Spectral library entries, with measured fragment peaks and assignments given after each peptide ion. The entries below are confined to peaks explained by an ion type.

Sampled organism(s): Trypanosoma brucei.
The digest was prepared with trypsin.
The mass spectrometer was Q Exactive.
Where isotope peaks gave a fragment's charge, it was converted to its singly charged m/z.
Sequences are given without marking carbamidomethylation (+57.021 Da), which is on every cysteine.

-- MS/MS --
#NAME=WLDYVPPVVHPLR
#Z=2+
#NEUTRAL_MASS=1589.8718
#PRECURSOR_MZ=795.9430
# mass	Relative intensity	label
110.072	2.9	H immonium
136.076	4.5	Y immonium
159.092	8.4	W immonium
175.119	2.2	y1
251.103	1.7	int DY-28
272.176	10.2	a2
279.098	3.7	int DY
300.171	4.6	b2
378.166	4.8	int DYV
385.256	3.1	y3
392.183	4.5	int LDY
415.198	11.8	b3
491.249	1.7	int LDYV
522.314	1.8	y4
530.310	2.8	int PPVVH
550.267	5.1	a4
578.264	2.7	b4
649.340	1.6	a5
677.334	1.7	b5
817.506	4.6	y7
897.530	3.1	y8-17
914.558	100.0	y8
1013.628	6.2	y9
1176.691	4.2	y10
1291.718	8.0	y11
P(correct): 0.98

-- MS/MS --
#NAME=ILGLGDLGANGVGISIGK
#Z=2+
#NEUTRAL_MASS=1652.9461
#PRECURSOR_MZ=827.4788
# mass	Relative intensity	label
129.103	25.2	y1-18
143.118	27.1	int LG-28
147.113	16.8	y1
171.113	23.3	int LG
199.181	71.9	a2
201.125	11.1	int IS
204.134	51.3	y2
227.175	41.2	b2
229.117	10.5	int DL
284.197	93.1	b3
286.140	40.5	int LGD
343.161	25.4	int GLGD
404.251	60.8	y4
574.359	51.8	y6
730.446	31.9	y8
972.548	100.0	y11
1085.623	19.1	y12
1257.675	64.3	y14
P(correct): 0.99

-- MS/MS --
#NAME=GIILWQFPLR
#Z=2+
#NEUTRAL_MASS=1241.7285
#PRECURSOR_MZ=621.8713
# mass	Relative intensity	label
101.072	4.7	Q immonium
120.081	41.6	F immonium
143.118	21.8	a2
159.092	12.6	W immonium
171.113	23.7	b2
175.119	25.5	y1
183.149	5.1	int PL-28
211.144	8.9	int PL
284.197	44.2	b3
368.231	8.4	y3-17
385.255	12.5	y3
532.326	20.7	y4
660.385	38.4	y5
846.462	100.0	y6
959.546	51.3	y7
1072.620	17.9	y8
P(correct): 0.99